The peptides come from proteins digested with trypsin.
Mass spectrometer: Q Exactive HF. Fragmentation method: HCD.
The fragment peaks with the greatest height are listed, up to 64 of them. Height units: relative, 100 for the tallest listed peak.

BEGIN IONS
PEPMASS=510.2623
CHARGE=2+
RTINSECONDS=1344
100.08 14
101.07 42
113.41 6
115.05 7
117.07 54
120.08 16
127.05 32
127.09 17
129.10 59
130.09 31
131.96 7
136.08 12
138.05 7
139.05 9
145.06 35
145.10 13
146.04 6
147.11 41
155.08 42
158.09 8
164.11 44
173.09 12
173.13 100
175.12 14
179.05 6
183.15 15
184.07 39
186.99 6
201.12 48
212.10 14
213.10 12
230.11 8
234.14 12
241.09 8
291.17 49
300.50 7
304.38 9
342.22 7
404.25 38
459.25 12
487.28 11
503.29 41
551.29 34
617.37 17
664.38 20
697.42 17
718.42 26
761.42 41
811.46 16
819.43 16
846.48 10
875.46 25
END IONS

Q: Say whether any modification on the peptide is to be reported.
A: Yes, modified as follows: oxidation on M7.

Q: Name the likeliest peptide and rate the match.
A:
1) GSGGPLM(+15.99)IGSK | 99%

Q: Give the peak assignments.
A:
* 117.07 = a2
* 127.05 = b2-H2O
* 129.10 = y1-H2O
* 130.09 = y1-NH3
* 145.06 = b2
* 147.11 = y1
* 184.07 = b3-H2O
* 212.10 = internal GGP
* 234.14 = y2
* 241.09 = b4-H2O
* 291.17 = y3
* 404.25 = y4
* 487.28 = y5-CH4SO
* 551.29 = y5
* 697.42 = y7-CH4SO
* 761.42 = y7
* 875.46 = y9

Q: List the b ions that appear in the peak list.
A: b2.

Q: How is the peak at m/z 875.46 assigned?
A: That peak, m/z 875.46, is y9: the last 9 residues (GGPLMIGSK), charge 1+.

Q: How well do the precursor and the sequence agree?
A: The deviation from the calculated m/z of 510.2631 is -1.7 ppm.

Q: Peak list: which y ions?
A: y1, y2, y3, y4, y5, y7 and y9.